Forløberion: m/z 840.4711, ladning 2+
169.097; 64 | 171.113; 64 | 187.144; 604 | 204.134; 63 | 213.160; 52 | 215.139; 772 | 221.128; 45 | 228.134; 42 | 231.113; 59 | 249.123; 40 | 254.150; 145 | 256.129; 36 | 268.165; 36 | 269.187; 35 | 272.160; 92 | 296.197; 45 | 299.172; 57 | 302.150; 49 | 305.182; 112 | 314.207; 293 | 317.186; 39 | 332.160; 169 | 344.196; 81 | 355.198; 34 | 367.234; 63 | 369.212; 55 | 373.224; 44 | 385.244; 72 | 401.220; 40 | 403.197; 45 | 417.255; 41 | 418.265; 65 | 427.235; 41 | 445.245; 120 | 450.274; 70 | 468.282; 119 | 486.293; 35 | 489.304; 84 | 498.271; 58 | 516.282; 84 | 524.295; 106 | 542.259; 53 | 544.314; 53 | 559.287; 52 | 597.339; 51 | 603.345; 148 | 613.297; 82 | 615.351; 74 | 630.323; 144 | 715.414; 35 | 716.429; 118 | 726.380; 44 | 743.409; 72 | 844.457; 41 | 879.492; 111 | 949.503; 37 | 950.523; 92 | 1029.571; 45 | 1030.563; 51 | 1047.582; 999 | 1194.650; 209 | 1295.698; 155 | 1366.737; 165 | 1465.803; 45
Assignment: TLVATFPAYLNALTGK, probability 0.99
Mods: none
Protein match: Protein translocase subunit SecA 1 (secA1, Q5LWK0)
Measured neutral mass: 1678.928 Da
Labelled peaks:
1047.582: y10
215.139: b2
187.144: a2
314.207: b3
1194.650: y11
332.160: int PAY
1366.737: y13
1295.698: y12
603.345: y6
254.150: int VAT-H2O
630.323: int PAYLNA
445.245: int PAYL
468.282: b5-H2O
716.429: y7
305.182: y3
879.492: y8
524.295: y10²⁺
950.523: y9
272.160: int VAT
489.304: y5
615.351: b6-H2O
385.244: b4
418.265: y4
169.097: int PA
171.113: int VA
367.234: b4-H2O
204.134: y2
231.113: int TF-H2O
299.172: int LNA
213.160: int LV
559.287: int PAYLN
1030.563: y10-NH3
221.128: int TF-CO
1029.571: y10-H2O
1465.803: y14
296.197: b3-H2O
228.134: int LN
249.123: int TF
486.293: b5

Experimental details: Species listed for the study: Alteromonas macleodii and Ruegeria pomeroyi DSS-3. Experimental condition: strain: DSS-3; material: cells; medium: glucose + acetate. Protease used: trypsin. Mass spectrometer used: Orbitrap Fusion.